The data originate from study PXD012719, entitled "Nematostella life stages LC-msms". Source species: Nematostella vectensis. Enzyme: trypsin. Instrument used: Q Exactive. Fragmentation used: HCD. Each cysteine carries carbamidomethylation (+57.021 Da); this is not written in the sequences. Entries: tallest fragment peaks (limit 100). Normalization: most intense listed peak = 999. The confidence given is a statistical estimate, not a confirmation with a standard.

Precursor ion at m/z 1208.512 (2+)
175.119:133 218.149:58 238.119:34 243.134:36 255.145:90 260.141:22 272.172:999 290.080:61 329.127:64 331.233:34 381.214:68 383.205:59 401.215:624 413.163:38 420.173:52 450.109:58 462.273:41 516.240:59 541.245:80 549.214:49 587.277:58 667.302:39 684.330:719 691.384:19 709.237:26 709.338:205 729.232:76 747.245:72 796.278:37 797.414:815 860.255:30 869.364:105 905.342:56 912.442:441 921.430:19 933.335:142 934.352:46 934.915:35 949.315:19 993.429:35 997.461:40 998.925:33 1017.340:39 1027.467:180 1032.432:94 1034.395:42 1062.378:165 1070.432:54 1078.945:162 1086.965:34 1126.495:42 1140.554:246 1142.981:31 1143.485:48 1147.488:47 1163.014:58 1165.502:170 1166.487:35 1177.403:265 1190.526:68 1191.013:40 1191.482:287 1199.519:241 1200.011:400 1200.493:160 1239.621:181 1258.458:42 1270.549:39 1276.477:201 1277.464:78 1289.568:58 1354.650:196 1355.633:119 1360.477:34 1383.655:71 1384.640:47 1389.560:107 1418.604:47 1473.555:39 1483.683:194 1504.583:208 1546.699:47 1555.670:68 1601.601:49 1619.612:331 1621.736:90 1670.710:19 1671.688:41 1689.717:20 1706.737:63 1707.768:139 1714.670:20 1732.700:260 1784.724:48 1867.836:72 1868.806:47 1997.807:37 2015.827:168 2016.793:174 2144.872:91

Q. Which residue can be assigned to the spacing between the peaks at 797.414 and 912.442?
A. Subtraction gives 115.028, which matches the residue mass of aspartate (D) (115.027).

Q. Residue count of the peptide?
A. It has 20 residues.

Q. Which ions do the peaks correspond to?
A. 175.119 [y1+], 272.172 [y2+], 401.215 [y3+], 516.240 [y4+], 587.277 [y5+], 684.330 [y6+], 797.414 [y7+], 912.442 [y8+], 1027.467 [y9+], 1140.554 [y10+], 1239.621 [y11+], 1354.650 [y12+], 1483.683 [y13+], 1707.768 [y15+], 998.925 [y17++], 1078.945 [y18++], 1142.981 [y19++], 260.141 [b2+], 420.173 [b3+], 549.214 [b4+], 709.237 [b5+], 796.278 [b6+], 933.335 [b7+], 1062.378 [b8+], 1177.403 [b9+], 1276.477 [b10+], 1389.560 [b11+], 1504.583 [b12+], 1619.612 [b13+], 1732.700 [b14+], 2015.827 [b17+], 2144.872 [b18+], 255.145 [y2-NH3+], 383.205 [y3-H2O+], 667.302 [y6-NH3+], 1070.432 [y18-NH3++], 1258.458 [b10-H2O+], 1601.601 [b13-H2O+], 1714.670 [b14-H2O+], 1997.807 [b17-H2O+], 905.342 [a7+], 1199.519 [precursor-H2O++], 1200.011 [precursor-NH3++], 290.080 [CE internal], 450.109 [CEC internal], 1143.485 [y19++ isotope]

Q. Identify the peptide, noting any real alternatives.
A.
#1 MKCECSHEDVLDDLPADEPR [99%]
Likely also present: LESTTVNDHESGIYCPACYAK, 2+, precursor 1208.04. Ions: 218.149 [y2+], 243.134 [b2+], 381.214 [y3+], 541.245 [y4+], 709.338 [y6+], 869.364 [y7+], 997.461 [b9+], 1032.432 [y8+], 1126.495 [b10+], 1270.549 [b12+], 1289.568 [y11+], 1418.604 [y12+], 1546.699 [b14+], 1555.670 [y13+], 1706.737 [b15+], 1784.724 [y15+]